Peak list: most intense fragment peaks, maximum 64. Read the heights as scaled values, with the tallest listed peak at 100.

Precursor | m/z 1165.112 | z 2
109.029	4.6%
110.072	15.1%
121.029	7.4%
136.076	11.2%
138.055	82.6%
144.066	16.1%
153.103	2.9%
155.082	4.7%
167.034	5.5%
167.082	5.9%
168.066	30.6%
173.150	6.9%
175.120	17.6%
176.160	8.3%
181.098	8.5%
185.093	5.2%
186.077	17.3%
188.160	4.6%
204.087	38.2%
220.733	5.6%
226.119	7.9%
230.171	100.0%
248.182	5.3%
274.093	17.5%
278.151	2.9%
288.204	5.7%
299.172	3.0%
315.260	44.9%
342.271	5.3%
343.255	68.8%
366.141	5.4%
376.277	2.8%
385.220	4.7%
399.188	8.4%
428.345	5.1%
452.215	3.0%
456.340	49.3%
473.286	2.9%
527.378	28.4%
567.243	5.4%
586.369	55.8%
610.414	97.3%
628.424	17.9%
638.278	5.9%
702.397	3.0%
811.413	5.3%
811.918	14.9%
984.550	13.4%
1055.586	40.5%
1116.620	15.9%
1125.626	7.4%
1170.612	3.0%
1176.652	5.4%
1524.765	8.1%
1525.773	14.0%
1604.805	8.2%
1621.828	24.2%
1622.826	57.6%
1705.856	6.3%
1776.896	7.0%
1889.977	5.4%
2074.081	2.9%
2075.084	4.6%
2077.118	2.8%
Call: (tmt)-ILAT(ph)PPQEDAPSVDIANIR
Assignment confidence: near certain, 99%
Other contenders: none close
Modifications: a TMT 6/10/11-plex tag on the N-terminus and phosphorylation on T4; Organism: Mus musculus
Annotated peaks:
167.082 internal-PS-H2O
175.120 y1
185.093 internal-PS
226.119 internal-PQ
230.171 intact tag
288.204 y2
299.172 internal-IAN
315.260 a1
343.255 b1
366.141 internal-LAT(ph)
385.220 y3-NH3
399.188 internal-PSVD
428.345 a2
452.215 internal-PPQE
456.340 b2
473.286 y4
527.378 b3
567.243 internal-PPQED
586.369 y5
610.414 b4-H3PO4
638.278 internal-PPQEDA
811.413 y15 2+
984.550 y9
1055.586 y10
1170.612 y11
1176.652 b9-H3PO4
1524.765 y14
1525.773 y14 iso1
1604.805 y15-NH3
1621.828 y15

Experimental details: The sample originates from Mus musculus. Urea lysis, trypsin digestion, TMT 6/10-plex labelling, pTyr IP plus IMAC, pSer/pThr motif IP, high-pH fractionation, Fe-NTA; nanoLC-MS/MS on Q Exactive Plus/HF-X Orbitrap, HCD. Recorded for this sample: method: TMT labelled, phosphopeptide enrichment, LC-MS/MS. Enzymatic digestion was performed using trypsin. Fragmentation was done with HCD.